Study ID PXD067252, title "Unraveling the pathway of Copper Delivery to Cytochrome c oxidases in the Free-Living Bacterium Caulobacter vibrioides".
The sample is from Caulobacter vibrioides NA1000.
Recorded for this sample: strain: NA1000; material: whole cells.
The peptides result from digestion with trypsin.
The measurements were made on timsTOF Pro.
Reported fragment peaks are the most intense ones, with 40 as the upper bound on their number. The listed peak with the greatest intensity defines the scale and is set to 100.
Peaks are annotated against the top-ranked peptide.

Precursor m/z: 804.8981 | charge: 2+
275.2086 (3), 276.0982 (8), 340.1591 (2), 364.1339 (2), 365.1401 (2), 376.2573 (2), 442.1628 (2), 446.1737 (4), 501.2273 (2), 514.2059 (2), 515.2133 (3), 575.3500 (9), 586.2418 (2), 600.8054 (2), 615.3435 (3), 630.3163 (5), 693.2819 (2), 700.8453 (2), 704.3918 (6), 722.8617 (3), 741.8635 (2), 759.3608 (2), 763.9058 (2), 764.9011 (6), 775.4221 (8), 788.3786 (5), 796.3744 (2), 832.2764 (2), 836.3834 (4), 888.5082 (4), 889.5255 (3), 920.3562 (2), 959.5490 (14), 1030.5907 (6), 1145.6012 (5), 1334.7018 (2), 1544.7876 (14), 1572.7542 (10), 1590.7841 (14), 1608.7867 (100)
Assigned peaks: 275.2086 is y2, 376.2573 is y3, 575.3500 is y5, 704.3918 is y6, 775.4221 is y7, 888.5082 is y8, 959.5490 is y9, 1030.5907 is y10, 1145.6012 is y11, 276.0982 is b2, 722.8617 is y14-NH3 2+, 446.1737 is b4-H2O, 586.2418 is b6-CH4SO, 796.3744 is parent-NH3 2+, 1608.7867 is parent
Candidate sequences:
- M[Oxidation]QSTDAALAEQATKK (very high, 99%)
Elemental formula: C65H113N19O26S
Error: -0.5 ppm
Matched intensity: 64%
Cleavages seen: 10 of 14
Protein: 17 kDa surface antigen (CCNA_00359, A0A0H3C5P3)
Location: 94-108
Precursor neutral mass: 1607.782 Da